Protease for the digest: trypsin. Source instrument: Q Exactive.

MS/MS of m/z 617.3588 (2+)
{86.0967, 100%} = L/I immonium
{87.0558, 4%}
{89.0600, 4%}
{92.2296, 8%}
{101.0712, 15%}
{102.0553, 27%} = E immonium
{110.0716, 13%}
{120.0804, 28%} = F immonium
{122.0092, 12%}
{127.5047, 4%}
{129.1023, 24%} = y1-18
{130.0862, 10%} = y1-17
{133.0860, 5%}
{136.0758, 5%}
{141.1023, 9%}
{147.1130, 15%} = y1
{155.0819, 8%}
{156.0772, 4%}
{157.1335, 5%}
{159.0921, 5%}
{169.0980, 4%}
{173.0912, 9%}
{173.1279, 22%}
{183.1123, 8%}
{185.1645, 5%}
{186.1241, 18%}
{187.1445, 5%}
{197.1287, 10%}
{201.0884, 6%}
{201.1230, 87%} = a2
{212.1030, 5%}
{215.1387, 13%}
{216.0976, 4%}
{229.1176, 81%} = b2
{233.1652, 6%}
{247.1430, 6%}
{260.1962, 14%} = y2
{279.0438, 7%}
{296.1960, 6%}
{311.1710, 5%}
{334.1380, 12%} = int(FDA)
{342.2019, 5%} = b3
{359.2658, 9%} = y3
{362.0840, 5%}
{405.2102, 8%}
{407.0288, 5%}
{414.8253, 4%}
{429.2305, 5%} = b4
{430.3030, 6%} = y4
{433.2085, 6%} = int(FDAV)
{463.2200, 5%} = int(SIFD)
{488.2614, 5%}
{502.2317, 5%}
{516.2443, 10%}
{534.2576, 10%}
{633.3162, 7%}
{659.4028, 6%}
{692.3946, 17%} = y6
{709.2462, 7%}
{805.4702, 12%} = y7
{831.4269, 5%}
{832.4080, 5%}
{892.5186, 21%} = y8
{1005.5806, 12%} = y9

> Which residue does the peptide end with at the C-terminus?
Lysine, i.e. K.

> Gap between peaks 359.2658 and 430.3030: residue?
Measured gap 71.0372 versus residue mass 71.0371: a match to alanine (A).

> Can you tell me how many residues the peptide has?
The peptide has 11 residues.

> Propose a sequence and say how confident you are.
VEISIFDAVLK 0.99